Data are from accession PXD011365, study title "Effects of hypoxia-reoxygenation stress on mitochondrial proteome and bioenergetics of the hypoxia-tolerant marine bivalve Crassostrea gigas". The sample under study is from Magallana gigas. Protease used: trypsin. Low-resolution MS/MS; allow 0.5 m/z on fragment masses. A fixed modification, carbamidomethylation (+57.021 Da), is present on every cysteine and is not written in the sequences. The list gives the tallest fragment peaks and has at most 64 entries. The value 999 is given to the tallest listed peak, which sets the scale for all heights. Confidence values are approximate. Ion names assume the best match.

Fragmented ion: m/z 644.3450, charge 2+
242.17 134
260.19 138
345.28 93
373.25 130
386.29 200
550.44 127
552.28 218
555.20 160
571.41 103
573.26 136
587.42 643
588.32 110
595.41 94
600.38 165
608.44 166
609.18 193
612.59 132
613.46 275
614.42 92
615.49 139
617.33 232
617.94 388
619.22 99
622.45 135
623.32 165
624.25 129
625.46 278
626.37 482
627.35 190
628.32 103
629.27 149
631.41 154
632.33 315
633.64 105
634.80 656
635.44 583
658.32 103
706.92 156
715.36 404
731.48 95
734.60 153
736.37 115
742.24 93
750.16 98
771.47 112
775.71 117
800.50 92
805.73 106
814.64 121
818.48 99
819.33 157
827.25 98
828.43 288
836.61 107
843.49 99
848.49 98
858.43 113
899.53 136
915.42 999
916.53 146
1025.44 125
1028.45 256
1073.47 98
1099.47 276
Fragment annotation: 242.17 = y2-H2O or b3-H2O, 260.19 = y2, 373.25 = b4, 550.44 = y9++, 552.28 = y4, 555.20 = b6-H2O, 573.26 = b6, 635.44 = parent-H2O++, 715.36 = y5, 736.37 = b7, 828.43 = y6, 899.53 = b8, 915.42 = y7, 916.53 = y7 13C, 1028.45 = b9 or y8, 1099.47 = y9
Peptide matches:
1. STAISLYYELK [very high]
Mods: none
Mass error: -0.3 ppm
Share of listed intensity explained: 34%
Bond coverage: 7 of 10
From protein: Uncharacterized protein (CGI_10017178, K1QFW9)
Residues: 81-91
Organism: Magallana gigas
Neutral mass: 1286.675 Da
Stretches of unproven order: S1-T2, A3-I4, L10-K11